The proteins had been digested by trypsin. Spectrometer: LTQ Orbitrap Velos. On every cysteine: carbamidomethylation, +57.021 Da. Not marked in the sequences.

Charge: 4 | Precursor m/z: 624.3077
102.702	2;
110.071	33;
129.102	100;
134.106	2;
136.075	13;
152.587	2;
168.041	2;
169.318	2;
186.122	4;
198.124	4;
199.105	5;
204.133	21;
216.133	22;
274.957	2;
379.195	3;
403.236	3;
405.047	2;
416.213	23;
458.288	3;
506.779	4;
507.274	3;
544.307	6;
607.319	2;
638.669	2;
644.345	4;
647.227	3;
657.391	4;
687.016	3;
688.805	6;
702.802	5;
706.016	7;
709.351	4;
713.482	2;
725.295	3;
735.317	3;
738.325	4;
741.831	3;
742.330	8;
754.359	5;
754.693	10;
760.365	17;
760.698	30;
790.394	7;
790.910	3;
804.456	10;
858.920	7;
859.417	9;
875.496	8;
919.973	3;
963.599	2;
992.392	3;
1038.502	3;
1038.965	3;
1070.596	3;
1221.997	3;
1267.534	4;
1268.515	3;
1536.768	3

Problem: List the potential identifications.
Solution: SKYGENVHYEAFGHAFIKPDGK [99%]

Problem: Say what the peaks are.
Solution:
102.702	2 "none";
110.071	33 "imm(H)";
129.102	100 "y1-H2O";
134.106	2 "none";
136.075	13 "imm(Y)";
152.587	2 "none";
168.041	2 "none";
169.318	2 "none";
186.122	4 "y2-H2O";
198.124	4 "b2-H2O";
199.105	5 "b2-NH3";
204.133	21 "y2";
216.133	22 "b2";
274.957	2 "none";
379.195	3 "b3";
403.236	3 "none";
405.047	2 "none";
416.213	23 "y4";
458.288	3 "none";
506.779	4 "y9++";
507.274	3 "none";
544.307	6 "y5";
607.319	2 "none";
638.669	2 "none";
644.345	4 "y12++";
647.227	3 "none";
657.391	4 "y6";
687.016	3 "none";
688.805	6 "none";
702.802	5 "none";
706.016	7 "y19+++";
709.351	4 "none";
713.482	2 "none";
725.295	3 "none";
735.317	3 "none";
738.325	4 "none";
741.831	3 "b13++";
742.330	8 "none";
754.359	5 "none";
754.693	10 "none";
760.365	17 "y20+++";
760.698	30 "y20+++ 13C";
790.394	7 "y14++";
790.910	3 "none";
804.456	10 "y7";
858.920	7 "y15++";
859.417	9 "y15++ 13C";
875.496	8 "y8";
919.973	3 "none";
963.599	2 "none";
992.392	3 "none";
1038.502	3 "none";
1038.965	3 "none";
1070.596	3 "none";
1221.997	3 "none";
1267.534	4 "none";
1268.515	3 "none";
1536.768	3 "none"

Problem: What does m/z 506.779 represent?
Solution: m/z 506.779: y9++, the last 9 residues (HAFIKPDGK), charge 2+.

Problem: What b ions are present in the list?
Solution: b2, b3 and b13.